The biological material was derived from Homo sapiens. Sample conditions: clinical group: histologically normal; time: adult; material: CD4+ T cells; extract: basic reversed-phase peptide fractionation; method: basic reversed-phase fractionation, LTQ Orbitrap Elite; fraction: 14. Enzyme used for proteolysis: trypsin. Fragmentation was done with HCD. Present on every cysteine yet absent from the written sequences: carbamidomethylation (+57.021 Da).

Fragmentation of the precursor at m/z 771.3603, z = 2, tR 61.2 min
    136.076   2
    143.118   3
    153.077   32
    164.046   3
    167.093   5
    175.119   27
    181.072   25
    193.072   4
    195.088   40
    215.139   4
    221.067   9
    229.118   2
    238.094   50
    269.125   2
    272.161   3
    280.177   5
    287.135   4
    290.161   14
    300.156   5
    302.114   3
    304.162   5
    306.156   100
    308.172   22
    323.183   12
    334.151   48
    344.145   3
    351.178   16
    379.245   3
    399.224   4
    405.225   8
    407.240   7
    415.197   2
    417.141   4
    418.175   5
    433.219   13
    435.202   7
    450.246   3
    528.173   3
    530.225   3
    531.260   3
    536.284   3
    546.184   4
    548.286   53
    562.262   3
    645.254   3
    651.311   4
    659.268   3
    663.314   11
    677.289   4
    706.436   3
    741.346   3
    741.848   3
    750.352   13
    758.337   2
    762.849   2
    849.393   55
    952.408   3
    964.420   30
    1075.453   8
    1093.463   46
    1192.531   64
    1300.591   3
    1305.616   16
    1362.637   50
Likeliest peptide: [Acetyl]-HGIVEDWDLMER
Reliability: 99%
Chemical formula: C67H100N18O22S | Error: +5.2 ppm | Protein match: Actin-related protein 3 (ACTR3, P61158) | Protein positions: 80-91 | Measured neutral mass: 1540.706 Da
What each peak is: 175.119 [y1+]; 304.162 [y2+]; 435.202 [y3+]; 548.286 [y4+]; 663.314 [y5+]; 849.393 [y6+]; 964.420 [y7+]; 1093.463 [y8+]; 1192.531 [y9+]; 1305.616 [y10+]; 1362.637 [y11+]; 287.135 [y2-NH3+]; 418.175 [y3-NH3+]; 531.260 [y4-NH3+]; 1075.453 [y8-H2O+]; 762.849 [precursor-NH3++]; 229.118 [VE internal]; 302.114 [DW internal]; 344.145 [VED internal]; 399.224 [GIVE internal]; 415.197 [WDL internal]; 417.141 [DWD internal]; 530.225 [VEDW internal]; 546.184 [EDWD internal]